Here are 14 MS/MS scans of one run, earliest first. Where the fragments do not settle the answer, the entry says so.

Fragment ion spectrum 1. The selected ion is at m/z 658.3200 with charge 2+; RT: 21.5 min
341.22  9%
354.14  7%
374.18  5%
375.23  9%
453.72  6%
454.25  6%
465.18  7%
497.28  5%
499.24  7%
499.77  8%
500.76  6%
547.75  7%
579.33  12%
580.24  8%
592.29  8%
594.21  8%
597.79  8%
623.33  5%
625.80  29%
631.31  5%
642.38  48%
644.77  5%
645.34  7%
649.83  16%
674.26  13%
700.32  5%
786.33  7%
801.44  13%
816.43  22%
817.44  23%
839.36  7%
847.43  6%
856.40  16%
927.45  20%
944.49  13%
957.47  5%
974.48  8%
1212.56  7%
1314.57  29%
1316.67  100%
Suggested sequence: NQEQC[Propionamide]PVAVEK - 90%
Monoisotopic mass: 1314.6238 Da | Mass error: +1.3 ppm | Stretches of unproven order: N1-E3, P6-A8, V9-K11
Explained peaks: b3-H2O (354.14) | y3 (375.23) | int. QC[Propionamide]PV (499.24) | y10-H2O(2+) (592.29) | y6 (642.38) | b5 (674.26) | y7 (816.43) | y7 iso1 (817.44) | y8-NH3 (927.45) | y8 (944.49)

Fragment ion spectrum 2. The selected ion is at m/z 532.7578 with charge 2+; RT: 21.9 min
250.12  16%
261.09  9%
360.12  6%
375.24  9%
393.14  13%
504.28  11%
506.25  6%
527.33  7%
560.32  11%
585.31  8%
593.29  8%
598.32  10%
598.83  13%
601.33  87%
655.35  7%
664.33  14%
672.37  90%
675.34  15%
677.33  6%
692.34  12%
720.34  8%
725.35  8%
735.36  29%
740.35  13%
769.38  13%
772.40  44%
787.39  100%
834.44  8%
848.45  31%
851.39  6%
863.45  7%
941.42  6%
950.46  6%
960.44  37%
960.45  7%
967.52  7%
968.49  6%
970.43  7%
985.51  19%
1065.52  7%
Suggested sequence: NYDAPETVR - 99%
Monoisotopic mass: 1063.4934 Da | Mass error: +7.1 ppm | Stretches of unproven order: T7-R9
Explained peaks: a2 (250.12) | b2-NH3 (261.09) | y3 (375.24) | b3 (393.14) | y4 (504.28) | y5 (601.33) | y6-NH3 (655.35) | y6 (672.37) | y7-H2O (769.38) | y7 (787.39) | y8 (950.46)

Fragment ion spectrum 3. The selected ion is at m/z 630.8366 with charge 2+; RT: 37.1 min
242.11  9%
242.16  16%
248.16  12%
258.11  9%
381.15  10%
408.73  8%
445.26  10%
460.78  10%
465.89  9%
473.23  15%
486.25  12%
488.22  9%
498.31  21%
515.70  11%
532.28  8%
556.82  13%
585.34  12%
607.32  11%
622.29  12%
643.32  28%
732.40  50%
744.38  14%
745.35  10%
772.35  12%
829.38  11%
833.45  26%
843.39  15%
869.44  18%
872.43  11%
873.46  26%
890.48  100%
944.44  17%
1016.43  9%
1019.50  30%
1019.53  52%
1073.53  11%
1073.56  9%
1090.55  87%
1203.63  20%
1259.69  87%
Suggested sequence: GIAEGTFSHLTK - 99%
Monoisotopic mass: 1259.6510 Da | Mass error: +6.1 ppm | Stretches of unproven order: H9-L10, T11-K12
Explained peaks: y2 (248.16) | int. AEG (258.11) | y4 (498.31) | y5 (585.34) | y6 (732.40) | b8-H2O (745.35) | y7 (833.45) | y8-NH3 (873.46) | y8 (890.48) | y9 (1019.50) | y10-NH3 (1073.53) | y10 (1090.55) | y11 (1203.63)

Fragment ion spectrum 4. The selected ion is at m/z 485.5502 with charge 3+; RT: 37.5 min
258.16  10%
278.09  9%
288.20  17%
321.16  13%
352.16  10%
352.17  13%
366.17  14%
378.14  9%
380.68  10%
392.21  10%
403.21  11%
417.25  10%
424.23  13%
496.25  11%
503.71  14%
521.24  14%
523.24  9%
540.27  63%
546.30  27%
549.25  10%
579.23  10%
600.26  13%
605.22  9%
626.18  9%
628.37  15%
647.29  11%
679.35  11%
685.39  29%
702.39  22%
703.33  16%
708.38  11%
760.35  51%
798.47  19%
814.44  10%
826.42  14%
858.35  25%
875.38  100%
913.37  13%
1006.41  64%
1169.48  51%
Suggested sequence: VWYMDGYHNNR - 99%
Monoisotopic mass: 1453.6197 Da | Mass error: +6.2 ppm | Stretches of unproven order: V1-W2, N9-R11
Explained peaks: a2 (258.16) | y5(2+) (352.17) | y6(2+) (380.68) | y3 (403.21) | y8(2+) (503.71) | y4-NH3 (523.24) | y4 (540.27) | y5 (703.33) | y6 (760.35) | y7-NH3 (858.35) | y7 (875.38) | y8 (1006.41) | y9 (1169.48)

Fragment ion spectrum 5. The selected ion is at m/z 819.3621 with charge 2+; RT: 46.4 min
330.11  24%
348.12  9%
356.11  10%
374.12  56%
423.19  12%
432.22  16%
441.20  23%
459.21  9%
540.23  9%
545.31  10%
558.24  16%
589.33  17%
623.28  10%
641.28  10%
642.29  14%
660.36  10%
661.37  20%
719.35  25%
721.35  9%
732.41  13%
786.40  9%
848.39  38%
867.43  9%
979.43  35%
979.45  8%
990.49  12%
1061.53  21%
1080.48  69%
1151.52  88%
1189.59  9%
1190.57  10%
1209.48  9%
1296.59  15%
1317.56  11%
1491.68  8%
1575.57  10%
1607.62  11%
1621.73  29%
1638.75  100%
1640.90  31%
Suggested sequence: EDEIATMEC[Propionamide]INNGK - 99%
Monoisotopic mass: 1636.7073 Da | Mass error: +1.4 ppm | Stretches of unproven order: E1-E3, N11-K14
Explained peaks: b3-H2O (356.11) | b3 (374.12) | y4 (432.22) | b5-H2O (540.23) | y5 (545.31) | b5 (558.24) | b6-H2O (641.28) | y6 (719.35) | y7 (848.39) | y8 (979.43) | y9 (1080.48) | y10 (1151.52)

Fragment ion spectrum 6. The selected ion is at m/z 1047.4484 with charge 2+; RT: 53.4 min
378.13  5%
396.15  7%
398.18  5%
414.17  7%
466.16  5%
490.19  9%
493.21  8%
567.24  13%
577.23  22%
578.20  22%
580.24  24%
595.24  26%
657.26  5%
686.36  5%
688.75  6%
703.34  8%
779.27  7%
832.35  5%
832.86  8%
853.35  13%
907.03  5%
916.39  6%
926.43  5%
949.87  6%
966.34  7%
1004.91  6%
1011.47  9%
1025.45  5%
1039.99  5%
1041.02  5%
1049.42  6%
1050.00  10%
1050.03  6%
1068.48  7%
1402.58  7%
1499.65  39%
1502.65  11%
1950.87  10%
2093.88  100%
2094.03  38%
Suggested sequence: ESTNYPGDYTLC[Propionamide]VSC[Propionamide]DGK - 90%
Monoisotopic mass: 2092.8718 Da | Mass error: +5.0 ppm | Stretches of unproven order: E1-Y5, G7-L11, C12-V13, C15-K18
Explained peaks: b4-H2O (414.17) | y4 (493.21) | a5 (567.24) | b5-H2O (577.23) | b5-NH3 (578.20) | y5 (580.24) | b5 (595.24) | y7 (853.35) | y12 (1402.58) | y13 (1499.65) | precursor (2093.88)

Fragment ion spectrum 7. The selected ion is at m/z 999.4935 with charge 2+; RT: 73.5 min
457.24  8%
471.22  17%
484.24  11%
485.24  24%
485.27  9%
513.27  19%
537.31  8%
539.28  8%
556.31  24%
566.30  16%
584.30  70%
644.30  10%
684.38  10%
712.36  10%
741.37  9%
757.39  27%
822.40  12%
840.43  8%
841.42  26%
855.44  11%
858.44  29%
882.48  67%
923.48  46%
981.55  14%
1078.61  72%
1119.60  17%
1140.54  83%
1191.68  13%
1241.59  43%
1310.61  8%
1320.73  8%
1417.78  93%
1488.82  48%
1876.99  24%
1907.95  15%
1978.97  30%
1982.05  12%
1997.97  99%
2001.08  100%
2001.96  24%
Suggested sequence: LEIC[Propionamide]NLTPDTLTSDTYK - 60%; or another sequence or form - 40%
Explained peaks: b5 (644.30) | b6 (757.39) | b7-H2O (840.43) | b7-NH3 (841.42) | b7 (858.44) | y10 (1140.54) | y11 (1241.59) | precursor (1997.97)

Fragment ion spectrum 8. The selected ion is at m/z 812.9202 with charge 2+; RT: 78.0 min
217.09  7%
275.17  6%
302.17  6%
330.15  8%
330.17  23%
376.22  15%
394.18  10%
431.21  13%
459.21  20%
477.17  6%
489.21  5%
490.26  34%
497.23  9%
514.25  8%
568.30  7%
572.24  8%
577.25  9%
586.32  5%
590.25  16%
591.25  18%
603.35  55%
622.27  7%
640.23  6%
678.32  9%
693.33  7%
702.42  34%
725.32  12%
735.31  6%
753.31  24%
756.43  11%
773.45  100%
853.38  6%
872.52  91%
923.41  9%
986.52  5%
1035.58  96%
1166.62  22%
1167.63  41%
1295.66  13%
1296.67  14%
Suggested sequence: TDLEMYVAVLNTQK - 99%
Monoisotopic mass: 1623.8178 Da | Mass error: +4.9 ppm | Stretches of unproven order: T1-L3, Q13-K14
Explained peaks: y2 (275.17) | a3 (302.17) | b3 (330.17) | y3 (376.22) | int. MYV (394.18) | a4 (431.21) | b4 (459.21) | y4 (490.26) | b5-H2O (572.24) | y5-NH3 (586.32) | b5 (590.25) | y5 (603.35) | y6 (702.42) | a6 (725.32) | b6-H2O (735.31) | b6 (753.31) | y7-NH3 (756.43) | y7 (773.45) | y8 (872.52) | b8 (923.41) | y9 (1035.58) | y10 (1166.62) | y11 (1295.66) | y11 iso1 (1296.67)

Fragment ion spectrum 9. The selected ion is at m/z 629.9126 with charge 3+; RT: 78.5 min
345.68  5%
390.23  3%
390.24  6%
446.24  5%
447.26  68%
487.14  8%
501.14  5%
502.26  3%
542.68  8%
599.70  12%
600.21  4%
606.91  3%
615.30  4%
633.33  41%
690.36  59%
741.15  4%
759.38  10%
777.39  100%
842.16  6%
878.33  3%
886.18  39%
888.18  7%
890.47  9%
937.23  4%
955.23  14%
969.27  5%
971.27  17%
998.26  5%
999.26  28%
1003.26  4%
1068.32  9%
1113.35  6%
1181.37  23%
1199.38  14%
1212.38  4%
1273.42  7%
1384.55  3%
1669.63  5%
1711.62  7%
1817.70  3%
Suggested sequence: MDGSM[Oxidation]PSEMESSRNDAK - 30%; or MDGSMPSEM[Oxidation]ESSRNDAK - 20%; or M[Oxidation]DGSMPSEMESSRNDAK - 10%; or another sequence or form - 40%
The doubt is over which residue is modified.
Explained peaks for the leading candidate: y6(2+) (345.68) | y6 (690.36) | y7-H2O (759.38) | y7 (777.39)

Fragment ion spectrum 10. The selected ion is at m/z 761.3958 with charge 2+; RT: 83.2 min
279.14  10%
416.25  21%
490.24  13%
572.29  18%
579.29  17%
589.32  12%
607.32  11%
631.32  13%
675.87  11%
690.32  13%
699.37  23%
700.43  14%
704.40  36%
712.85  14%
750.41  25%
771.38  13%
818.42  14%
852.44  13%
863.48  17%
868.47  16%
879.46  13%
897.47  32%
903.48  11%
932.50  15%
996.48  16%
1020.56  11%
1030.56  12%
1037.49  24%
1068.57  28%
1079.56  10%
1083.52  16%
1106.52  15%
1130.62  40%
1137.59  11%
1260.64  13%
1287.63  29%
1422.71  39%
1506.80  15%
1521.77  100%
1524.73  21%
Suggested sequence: VPELM[Oxidation]EMFLPATK - 50%; or VPELMEM[Oxidation]FLPATK - 40%
The doubt is over which residue is modified.
Explained peaks for the leading candidate: y4 (416.25) | y9 (1083.52) | b9 (1106.52) | y12 (1422.71) | precursor (1521.77)

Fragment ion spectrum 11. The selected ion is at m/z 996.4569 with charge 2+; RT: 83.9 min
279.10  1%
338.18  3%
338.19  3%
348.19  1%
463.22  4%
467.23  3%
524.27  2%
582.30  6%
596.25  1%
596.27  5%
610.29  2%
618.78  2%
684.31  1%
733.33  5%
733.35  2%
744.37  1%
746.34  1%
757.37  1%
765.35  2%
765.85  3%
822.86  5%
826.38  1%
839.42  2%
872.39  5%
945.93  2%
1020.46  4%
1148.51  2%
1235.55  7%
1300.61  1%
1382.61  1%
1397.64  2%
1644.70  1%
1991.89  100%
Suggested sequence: TFVDFFSQC[Propionamide]LHEEYR - 99%
Monoisotopic mass: 1990.8883 Da | Mass error: +5.5 ppm | Stretches of unproven order: C9-L10, Y14-R15
Explained peaks: y2 (338.18) | b3 (348.19) | b4 (463.22) | y3 (467.23) | y4 (596.27) | b5 (610.29) | y5 (733.33) | b6 (757.37) | y11(2+) (765.35) | y11(2+) iso1 (765.85) | y12(2+) (822.86) | b7-H2O (826.38) | y13(2+) (872.39) | y14(2+) (945.93) | y7 (1020.46) | y8 (1148.51) | y9 (1235.55) | y10 (1382.61) | y12 (1644.70) | precursor (1991.89)

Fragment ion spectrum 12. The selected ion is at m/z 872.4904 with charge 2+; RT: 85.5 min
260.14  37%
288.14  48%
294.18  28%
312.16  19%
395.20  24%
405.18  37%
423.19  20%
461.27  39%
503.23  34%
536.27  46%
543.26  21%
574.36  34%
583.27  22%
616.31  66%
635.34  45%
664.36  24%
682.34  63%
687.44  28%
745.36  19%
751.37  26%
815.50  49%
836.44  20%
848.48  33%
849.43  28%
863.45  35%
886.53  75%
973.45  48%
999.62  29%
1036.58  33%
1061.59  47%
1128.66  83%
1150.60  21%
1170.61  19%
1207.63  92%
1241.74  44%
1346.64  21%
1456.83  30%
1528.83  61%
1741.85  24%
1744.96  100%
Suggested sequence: C[Propionamide]ISQLELAQLIGTGVK - 99%
Monoisotopic mass: 1742.9601 Da | Mass error: +3.5 ppm | Stretches of unproven order: C1-I2, S3-Q4, G12-K16
Explained peaks: a2 (260.14) | b2 (288.14) | y5 (461.27) | b4 (503.23) | y6 (574.36) | b5 (616.31) | y7 (687.44) | b6 (745.36) | y8 (815.50) | y9 (886.53) | y10 (999.62) | y11 (1128.66) | b10 (1170.61) | y12 (1241.74) | y14 (1456.83)

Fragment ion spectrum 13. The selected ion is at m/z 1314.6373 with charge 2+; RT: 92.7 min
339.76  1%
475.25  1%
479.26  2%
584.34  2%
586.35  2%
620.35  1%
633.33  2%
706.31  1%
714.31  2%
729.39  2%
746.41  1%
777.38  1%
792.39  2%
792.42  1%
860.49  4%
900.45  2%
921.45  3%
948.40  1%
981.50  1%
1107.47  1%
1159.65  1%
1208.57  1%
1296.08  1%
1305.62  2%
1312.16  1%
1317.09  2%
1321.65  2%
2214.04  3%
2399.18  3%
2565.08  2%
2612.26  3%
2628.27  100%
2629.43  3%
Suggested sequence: TQLGAIYIDASC[Propionamide]LTWEGQQFQGK - 90%
Monoisotopic mass: 2627.2690 Da | Mass error: -3.4 ppm | Stretches of unproven order: T1-Q2, L3-I6, Y7-I8, D9-C12, T14-W15, G17-Q19, F20-K23
Explained peaks: y4 (479.26) | b6 (584.34) | b7-H2O (729.39) | y7 (792.39) | b8 (860.49) | y8 (921.45) | y10 (1208.57) | precursor-H2O(2+) (1305.62) | y11 (1321.65) | y21 (2399.18) | precursor (2628.27)

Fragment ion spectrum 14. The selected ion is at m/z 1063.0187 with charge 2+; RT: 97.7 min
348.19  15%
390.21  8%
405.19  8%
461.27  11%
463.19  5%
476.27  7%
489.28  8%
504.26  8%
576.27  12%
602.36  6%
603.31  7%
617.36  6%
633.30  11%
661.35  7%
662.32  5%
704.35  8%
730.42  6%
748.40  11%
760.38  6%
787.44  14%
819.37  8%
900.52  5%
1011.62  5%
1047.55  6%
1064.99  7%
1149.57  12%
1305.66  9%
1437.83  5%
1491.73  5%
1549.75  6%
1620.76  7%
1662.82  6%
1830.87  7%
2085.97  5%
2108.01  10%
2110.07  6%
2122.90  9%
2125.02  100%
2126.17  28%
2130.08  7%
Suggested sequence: EADFLGGMEC[Propionamide]TLGQIVSQR - 90%
Monoisotopic mass: 2123.9980 Da | Mass error: +11.7 ppm | Stretches of unproven order: E1-F4, G6-T11, S17-R19
Explained peaks: y3 (390.21) | b4 (463.19) | y4 (489.28) | b5 (576.27) | y5 (602.36) | y6 (730.42) | y7 (787.44) | y8 (900.52) | y14 (1549.75) | y15 (1662.82)
Probable co-eluting peptide: FAWVEADGVNC[Propionamide]IMGVLSNK, charge 2, m/z 1062.52; its peaks: y3 (348.19) | b3 (405.19) | y4 (461.27) | b4 (504.26) | y6 (617.36) | b5 (633.30) | y7 (748.40) | b7 (819.37) | y10 (1149.57) | y12 (1305.66) | y14 (1491.73)

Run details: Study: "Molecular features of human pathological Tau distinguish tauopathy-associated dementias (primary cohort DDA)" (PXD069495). Source organism: Homo sapiens. Experimental condition: material: cerebral cortex; clinical group: chronic traumatic encephalopathy; extract: sarkosyl-insoluble fraction. The digesting enzyme was trypsin. Acquisition instrument: timsTOF Pro.